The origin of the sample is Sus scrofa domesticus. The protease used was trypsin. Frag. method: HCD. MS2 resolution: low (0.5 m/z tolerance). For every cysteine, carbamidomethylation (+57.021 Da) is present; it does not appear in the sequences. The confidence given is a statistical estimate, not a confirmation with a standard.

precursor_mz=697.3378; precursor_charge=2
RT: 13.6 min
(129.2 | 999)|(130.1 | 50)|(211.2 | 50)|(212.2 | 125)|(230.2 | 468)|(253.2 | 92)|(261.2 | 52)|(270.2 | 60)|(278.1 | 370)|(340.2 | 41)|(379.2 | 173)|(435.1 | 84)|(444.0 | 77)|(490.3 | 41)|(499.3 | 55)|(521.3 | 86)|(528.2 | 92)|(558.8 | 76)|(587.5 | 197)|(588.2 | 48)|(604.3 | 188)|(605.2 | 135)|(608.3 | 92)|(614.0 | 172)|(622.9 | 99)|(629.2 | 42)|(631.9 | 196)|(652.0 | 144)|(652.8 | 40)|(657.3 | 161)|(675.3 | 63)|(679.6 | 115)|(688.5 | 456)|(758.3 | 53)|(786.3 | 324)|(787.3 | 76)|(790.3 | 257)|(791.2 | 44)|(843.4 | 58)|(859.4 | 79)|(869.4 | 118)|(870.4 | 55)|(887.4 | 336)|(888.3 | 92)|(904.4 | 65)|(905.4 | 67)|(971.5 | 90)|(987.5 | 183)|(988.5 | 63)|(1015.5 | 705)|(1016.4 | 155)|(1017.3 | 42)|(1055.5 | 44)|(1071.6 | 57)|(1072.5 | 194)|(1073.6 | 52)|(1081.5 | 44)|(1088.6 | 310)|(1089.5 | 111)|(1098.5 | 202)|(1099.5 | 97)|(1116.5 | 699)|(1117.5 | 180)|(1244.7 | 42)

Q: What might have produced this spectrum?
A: LREEEETQTKM [very strong, 99%]

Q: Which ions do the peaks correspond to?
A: b2-NH3+ at 253.2; y2-NH3+ at 261.2; b2+ at 270.2; y2+ at 278.1; y3+ at 379.2; b4+ at 528.2; b9++ at 558.8; y5+ at 608.3; b10++ at 622.9; a5+ at 629.2; y10-H2O++ at 631.9; b5+ at 657.3; parent-H2O++ at 688.5; a6+ at 758.3; b6+ at 786.3; b6+ M+1 at 787.3; a7+ at 859.4; b7-H2O+ at 869.4; b7+ at 887.4; b7+ M+1 at 888.3; a8+ at 987.5; b8+ at 1015.5; b8+ M+1 at 1016.4; b9-H2O+ at 1098.5; b9+ at 1116.5; b9+ M+1 at 1117.5; b10+ at 1244.7

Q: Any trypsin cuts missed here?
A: The count is 2, after R2 and K10.

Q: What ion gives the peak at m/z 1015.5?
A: The annotation at m/z 1015.5 is b8+, which stands for the first 8 residues (LREEEETQ), charge 1+.

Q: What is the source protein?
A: Protein unc-93 homolog A (A0A8D0R3U6), residues 447 to 457 (shared; other genes: 9).

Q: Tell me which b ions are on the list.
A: b2, b4, b5, b6, b7, b8, b9 and b10.